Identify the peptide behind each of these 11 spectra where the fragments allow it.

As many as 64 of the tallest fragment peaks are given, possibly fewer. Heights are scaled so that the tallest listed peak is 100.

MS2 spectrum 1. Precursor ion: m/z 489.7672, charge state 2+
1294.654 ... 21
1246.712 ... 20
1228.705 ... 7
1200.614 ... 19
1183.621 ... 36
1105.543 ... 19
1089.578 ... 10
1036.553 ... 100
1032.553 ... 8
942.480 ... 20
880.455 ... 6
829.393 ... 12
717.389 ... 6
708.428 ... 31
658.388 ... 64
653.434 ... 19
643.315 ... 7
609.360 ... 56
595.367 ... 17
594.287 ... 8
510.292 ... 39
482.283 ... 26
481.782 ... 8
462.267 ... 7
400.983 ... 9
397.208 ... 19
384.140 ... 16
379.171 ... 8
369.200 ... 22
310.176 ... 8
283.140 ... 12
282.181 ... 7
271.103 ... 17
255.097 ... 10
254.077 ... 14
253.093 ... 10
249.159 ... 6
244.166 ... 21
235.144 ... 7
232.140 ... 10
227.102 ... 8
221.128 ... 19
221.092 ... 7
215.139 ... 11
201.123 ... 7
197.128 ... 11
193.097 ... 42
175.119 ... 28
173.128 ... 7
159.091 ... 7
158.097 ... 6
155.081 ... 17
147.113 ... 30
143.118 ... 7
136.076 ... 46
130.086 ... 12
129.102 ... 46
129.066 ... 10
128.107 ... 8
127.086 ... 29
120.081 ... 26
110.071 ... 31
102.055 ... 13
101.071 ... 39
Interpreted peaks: {"147.11": "y1", "310.18": "y2", "397.21": "y3", "510.29": "y4", "609.36": "y5", "708.43": "y6", "271.10": "b2", "129.10": "y1-H2O", "130.09": "y1-NH3", "253.09": "b2-H2O", "254.08": "b2-NH3", "129.07": "a1", "136.08": "imm. Y"}
Top hit: (+42.01)-NNVVLSYK (leaning)
Measured neutral mass: 977.520 Da

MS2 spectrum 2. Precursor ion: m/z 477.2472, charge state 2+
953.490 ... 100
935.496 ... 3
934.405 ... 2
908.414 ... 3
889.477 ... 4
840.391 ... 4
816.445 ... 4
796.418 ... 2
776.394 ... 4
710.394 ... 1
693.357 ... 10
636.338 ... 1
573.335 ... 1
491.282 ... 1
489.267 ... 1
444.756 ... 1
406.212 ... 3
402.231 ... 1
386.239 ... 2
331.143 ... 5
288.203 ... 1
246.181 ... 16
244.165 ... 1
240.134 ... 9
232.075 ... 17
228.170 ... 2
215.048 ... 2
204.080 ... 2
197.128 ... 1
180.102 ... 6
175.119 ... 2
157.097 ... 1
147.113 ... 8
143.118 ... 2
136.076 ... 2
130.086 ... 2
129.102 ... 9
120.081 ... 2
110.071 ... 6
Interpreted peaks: {"147.11": "y1", "244.17": "y2", "402.23": "y4", "489.27": "y5", "636.34": "y6", "693.36": "y7", "840.39": "y8", "129.10": "y1-H2O", "130.09": "y1-NH3", "776.39": "y8-CH4SO", "197.13": "b2-CH4SO", "120.08": "imm. F"}
Top hit: LM(+15.99)GFSTGPK (fairly confident)
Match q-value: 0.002 | Measured neutral mass: 952.480 Da

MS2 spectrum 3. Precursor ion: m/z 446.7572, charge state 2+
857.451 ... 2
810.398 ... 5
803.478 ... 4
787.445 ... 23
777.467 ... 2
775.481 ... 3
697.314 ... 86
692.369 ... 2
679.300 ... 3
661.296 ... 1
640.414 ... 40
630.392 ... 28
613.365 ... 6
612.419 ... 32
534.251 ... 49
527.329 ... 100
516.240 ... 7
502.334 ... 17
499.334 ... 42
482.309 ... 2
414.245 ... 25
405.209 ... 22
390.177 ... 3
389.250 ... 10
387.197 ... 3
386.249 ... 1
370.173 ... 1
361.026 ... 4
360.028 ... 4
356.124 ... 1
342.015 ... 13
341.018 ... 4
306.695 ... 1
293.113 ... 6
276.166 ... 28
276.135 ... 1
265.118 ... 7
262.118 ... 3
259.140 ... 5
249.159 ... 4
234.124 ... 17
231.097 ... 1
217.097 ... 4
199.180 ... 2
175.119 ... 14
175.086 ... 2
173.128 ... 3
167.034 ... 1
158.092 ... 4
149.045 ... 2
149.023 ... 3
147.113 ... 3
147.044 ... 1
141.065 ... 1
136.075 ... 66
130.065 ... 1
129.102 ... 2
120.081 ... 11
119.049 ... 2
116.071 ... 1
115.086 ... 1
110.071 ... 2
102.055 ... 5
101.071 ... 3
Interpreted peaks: {"175.12": "y1", "276.17": "y2", "389.25": "y3", "502.33": "y4", "630.39": "y5", "777.47": "y6", "262.12": "b2", "390.18": "b3", "158.09": "y1-NH3", "259.14": "y2-NH3", "613.37": "y5-NH3", "306.70": "y5-H2O++", "234.12": "a2", "101.07": "imm. Q", "120.08": "imm. F"}
Top hit: NFQILTR at M+1 (confident)
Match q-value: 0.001 | Measured neutral mass: 891.500 Da (M+1 peak)

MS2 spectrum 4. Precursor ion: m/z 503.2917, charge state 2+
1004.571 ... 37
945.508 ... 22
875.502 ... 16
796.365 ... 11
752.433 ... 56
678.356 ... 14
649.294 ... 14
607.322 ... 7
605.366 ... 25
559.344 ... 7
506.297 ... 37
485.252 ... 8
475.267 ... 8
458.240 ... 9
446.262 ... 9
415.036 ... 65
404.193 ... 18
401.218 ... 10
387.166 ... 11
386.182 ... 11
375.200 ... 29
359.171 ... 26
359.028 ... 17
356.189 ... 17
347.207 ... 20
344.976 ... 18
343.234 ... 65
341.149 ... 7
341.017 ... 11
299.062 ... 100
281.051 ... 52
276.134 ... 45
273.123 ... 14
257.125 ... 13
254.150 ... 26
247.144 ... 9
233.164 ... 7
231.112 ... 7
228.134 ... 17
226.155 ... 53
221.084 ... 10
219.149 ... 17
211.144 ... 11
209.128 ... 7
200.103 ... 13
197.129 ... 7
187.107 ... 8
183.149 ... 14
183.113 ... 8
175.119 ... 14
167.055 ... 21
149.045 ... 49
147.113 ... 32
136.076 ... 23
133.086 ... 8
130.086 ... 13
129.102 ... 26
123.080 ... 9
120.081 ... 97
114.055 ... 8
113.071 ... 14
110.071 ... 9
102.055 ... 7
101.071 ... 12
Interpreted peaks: {"147.11": "y1", "343.23": "y3", "506.30": "y4", "605.37": "y5", "752.43": "y6", "254.15": "b2", "401.22": "b3", "129.10": "y1-H2O", "130.09": "y1-NH3", "113.07": "a1", "226.16": "a2", "120.08": "imm. F", "136.08": "imm. Y"}
Top hit: (+26.02)-NLFVYPVK (fairly confident)
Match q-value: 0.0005 | Measured neutral mass: 1004.569 Da

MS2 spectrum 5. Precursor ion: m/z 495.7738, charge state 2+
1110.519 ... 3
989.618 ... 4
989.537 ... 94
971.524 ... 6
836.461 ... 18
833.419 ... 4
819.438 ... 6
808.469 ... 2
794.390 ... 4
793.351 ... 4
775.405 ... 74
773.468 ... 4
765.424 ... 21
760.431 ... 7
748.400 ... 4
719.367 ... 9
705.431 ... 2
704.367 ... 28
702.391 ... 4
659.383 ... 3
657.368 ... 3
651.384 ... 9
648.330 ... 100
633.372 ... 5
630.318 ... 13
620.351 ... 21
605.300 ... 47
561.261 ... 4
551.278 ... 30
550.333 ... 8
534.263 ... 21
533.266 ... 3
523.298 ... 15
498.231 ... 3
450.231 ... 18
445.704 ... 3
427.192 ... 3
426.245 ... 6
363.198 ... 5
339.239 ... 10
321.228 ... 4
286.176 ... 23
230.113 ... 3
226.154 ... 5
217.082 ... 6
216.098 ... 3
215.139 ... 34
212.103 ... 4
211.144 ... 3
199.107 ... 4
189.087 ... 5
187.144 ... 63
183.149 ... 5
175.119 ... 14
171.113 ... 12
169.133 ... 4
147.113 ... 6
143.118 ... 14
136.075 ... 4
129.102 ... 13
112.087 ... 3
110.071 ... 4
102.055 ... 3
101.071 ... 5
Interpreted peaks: {"175.12": "y1", "363.20": "y3", "534.26": "y5", "605.30": "y6", "704.37": "y7", "775.41": "y8", "215.14": "b2", "286.18": "b3", "187.14": "a2", "989.54": "prec", "112.09": "imm. R-NH3"}
Top hit: TLAVAGNTSR at M+1 (confident)
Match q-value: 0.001 | Measured neutral mass: 989.533 Da (M+1 peak)

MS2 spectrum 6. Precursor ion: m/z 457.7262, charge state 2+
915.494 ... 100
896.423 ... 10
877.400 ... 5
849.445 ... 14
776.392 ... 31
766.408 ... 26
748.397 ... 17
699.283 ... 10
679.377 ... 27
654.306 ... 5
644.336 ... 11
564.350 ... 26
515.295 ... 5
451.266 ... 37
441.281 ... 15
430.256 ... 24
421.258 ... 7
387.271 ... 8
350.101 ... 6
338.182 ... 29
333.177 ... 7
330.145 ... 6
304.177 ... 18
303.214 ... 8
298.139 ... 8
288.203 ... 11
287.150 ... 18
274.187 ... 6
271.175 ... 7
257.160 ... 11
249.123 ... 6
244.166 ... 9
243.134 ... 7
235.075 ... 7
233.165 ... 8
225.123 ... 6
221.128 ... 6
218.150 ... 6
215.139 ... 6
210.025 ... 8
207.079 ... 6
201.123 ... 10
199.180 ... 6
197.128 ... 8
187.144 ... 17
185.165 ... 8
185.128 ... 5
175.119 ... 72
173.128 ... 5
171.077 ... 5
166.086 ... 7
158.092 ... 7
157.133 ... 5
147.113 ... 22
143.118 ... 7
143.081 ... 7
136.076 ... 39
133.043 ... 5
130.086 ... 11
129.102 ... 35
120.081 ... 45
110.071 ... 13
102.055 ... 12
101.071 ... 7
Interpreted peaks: {"175.12": "y1", "338.18": "y2", "451.27": "y3", "564.35": "y4", "679.38": "y5", "766.41": "y6", "235.08": "b2", "350.10": "b3", "158.09": "y1-NH3", "748.40": "y6-H2O", "171.08": "b2-CH4SO", "207.08": "a2", "136.08": "imm. Y"}
Top hit: M(+15.99)SDLLYR at M+1 (confident)
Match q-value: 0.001 | Measured neutral mass: 913.438 Da (M+1 peak)

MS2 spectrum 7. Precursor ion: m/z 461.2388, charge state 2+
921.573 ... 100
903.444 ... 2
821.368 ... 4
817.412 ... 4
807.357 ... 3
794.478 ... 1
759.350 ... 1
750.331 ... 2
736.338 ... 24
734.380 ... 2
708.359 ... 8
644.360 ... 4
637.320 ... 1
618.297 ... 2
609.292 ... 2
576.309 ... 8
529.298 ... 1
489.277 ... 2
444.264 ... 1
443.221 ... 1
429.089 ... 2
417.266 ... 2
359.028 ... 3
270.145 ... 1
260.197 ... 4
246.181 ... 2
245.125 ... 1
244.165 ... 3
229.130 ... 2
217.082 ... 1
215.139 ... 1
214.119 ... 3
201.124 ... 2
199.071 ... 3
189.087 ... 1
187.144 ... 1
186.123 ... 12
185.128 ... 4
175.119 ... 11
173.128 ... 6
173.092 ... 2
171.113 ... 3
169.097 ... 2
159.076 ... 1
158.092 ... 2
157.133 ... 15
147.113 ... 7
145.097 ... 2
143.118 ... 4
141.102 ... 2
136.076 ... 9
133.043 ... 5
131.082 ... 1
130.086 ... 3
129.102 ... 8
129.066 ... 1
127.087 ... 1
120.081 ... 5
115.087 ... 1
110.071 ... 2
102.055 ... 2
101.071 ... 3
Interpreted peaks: {"175.12": "y1", "489.28": "y4", "576.31": "y5", "736.34": "y6", "185.13": "b2", "158.09": "y1-NH3", "157.13": "a2", "133.04": "imm. C(cam)"}
Top hit: ALC(+57.02)SNSLR at M+1 (fairly confident)
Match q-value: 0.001 | Measured neutral mass: 920.463 Da (M+1 peak)

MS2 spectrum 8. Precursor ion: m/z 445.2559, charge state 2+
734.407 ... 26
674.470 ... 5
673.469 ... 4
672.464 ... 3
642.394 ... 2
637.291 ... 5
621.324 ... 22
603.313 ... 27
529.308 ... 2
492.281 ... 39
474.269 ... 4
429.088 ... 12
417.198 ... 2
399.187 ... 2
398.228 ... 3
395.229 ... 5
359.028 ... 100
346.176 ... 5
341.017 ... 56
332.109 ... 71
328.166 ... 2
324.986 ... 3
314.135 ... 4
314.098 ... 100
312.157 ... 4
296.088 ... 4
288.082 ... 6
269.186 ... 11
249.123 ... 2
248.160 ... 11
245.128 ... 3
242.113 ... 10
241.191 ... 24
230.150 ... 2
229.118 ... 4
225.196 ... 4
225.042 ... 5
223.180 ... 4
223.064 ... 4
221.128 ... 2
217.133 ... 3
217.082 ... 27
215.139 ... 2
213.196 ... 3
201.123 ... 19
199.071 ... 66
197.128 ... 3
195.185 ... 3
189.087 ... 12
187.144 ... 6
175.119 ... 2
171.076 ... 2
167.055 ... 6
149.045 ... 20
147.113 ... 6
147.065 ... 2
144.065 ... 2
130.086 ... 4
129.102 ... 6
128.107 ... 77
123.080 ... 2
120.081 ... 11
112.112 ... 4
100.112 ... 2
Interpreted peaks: {"147.11": "y1", "248.16": "y2", "395.23": "y3", "492.28": "y4", "621.32": "y5", "734.41": "y6", "269.19": "b2", "398.23": "b3", "129.10": "y1-H2O", "130.09": "y1-NH3", "230.15": "y2-H2O", "474.27": "y4-H2O", "603.31": "y5-H2O", "128.11": "a1", "241.19": "a2", "328.17": "int. PFT-H2O", "346.18": "int. PFT", "120.08": "imm. F"}
Top hit: (+42.01)-LLEPFTK (leaning) / (+42.01)-ILEPFTK (doubtful)
The sequence fits with Ile and with Leu.
Measured neutral mass: 888.497 Da

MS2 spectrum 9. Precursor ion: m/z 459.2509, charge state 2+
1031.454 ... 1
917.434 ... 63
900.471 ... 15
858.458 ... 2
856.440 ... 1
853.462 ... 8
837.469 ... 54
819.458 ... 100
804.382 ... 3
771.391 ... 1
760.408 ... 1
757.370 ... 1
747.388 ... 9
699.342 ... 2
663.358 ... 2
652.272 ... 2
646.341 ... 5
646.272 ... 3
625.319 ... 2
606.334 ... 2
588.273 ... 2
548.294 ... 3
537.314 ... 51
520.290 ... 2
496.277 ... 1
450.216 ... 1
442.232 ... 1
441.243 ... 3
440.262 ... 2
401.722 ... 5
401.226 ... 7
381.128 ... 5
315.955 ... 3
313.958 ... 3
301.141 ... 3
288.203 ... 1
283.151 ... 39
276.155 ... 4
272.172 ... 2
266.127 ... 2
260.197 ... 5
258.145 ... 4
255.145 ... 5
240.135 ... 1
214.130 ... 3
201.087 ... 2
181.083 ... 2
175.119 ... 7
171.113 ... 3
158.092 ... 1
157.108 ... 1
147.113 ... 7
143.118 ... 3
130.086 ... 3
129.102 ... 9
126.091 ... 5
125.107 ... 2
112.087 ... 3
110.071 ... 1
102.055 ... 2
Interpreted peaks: {"147.11": "y1", "276.16": "y2", "646.34": "y6", "747.39": "y7", "171.11": "b1", "771.39": "b7", "129.10": "y1-H2O", "130.09": "y1-NH3", "258.15": "y2-H2O", "625.32": "b6-NH3", "143.12": "a1", "102.06": "imm. E"}
Top hit: (+42.01)-KTAAEVEK (doubtful) / K(+42.01)TAAEVEK (doubtful)
The site of the modification is ambiguous.
Measured neutral mass: 916.487 Da

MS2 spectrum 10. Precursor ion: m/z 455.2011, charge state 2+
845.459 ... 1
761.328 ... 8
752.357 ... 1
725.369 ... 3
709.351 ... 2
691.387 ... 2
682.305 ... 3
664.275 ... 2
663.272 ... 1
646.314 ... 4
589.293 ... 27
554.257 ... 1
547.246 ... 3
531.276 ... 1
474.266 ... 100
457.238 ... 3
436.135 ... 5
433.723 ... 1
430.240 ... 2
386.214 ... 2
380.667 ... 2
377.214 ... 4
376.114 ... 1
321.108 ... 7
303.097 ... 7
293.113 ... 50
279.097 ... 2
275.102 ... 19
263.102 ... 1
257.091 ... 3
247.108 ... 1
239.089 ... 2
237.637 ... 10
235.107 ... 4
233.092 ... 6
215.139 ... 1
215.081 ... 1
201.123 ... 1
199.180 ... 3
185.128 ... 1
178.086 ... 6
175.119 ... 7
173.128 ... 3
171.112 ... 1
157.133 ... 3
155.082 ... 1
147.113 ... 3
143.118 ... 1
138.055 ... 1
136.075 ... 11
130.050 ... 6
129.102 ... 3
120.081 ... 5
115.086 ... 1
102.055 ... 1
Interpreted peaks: {"175.12": "y1", "377.21": "y3", "474.27": "y4", "237.64": "y4++", "589.29": "y5", "752.36": "y6", "321.11": "b2", "436.14": "b3", "457.24": "y4-NH3", "303.10": "b2-H2O", "130.05": "a1", "293.11": "a2", "279.10": "int. YD", "136.08": "imm. Y"}
Top hit: (+42.01)-DYDPTTR (fairly confident)
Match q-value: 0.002 | Measured neutral mass: 908.388 Da

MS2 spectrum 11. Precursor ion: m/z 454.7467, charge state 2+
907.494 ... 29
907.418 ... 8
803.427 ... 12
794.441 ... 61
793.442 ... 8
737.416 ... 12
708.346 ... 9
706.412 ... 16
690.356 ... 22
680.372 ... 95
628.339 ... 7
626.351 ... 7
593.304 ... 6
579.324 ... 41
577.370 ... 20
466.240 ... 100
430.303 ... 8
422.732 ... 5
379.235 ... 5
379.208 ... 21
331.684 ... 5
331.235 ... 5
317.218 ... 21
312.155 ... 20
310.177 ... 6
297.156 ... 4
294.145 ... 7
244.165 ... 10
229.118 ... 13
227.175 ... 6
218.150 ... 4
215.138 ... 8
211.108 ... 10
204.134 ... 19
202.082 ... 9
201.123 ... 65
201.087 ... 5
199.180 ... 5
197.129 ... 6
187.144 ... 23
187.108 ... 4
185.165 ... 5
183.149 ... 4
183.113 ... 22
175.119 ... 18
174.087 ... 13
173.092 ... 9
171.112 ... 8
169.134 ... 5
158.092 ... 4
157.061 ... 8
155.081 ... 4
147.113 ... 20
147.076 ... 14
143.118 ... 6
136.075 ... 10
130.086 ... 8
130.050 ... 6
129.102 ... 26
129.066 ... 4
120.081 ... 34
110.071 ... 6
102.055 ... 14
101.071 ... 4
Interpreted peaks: {"147.11": "y1", "204.13": "y2", "317.22": "y3", "430.30": "y4", "577.37": "y5", "706.41": "y6", "793.44": "y7", "202.08": "b2", "129.10": "y1-H2O", "130.09": "y1-NH3", "187.11": "y2-NH3", "174.09": "a2", "102.06": "imm. E", "120.08": "imm. F", "794.44": "y7 isotope"}
Top hit: NSEFLLGK at M+1 (fairly confident)
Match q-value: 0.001 | Measured neutral mass: 907.479 Da (M+1 peak)
Probable co-eluting peptide: EVTLSGFR/2 at m/z 454.75, with y1 175.12, b2 229.12, y3 379.21, y4 466.24, y5 579.32, y6 680.37

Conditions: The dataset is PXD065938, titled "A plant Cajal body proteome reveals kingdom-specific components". The sample analysed here came from Nicotiana benthamiana. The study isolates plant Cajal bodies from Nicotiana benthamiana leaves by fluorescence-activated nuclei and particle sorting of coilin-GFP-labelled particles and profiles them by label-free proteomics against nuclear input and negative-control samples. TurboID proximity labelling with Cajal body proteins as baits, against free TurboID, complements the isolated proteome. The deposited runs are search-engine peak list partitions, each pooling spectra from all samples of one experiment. The protease used was trypsin. Processing: isotope clusters collapsed and converted to charge 1; other peaks left as measured.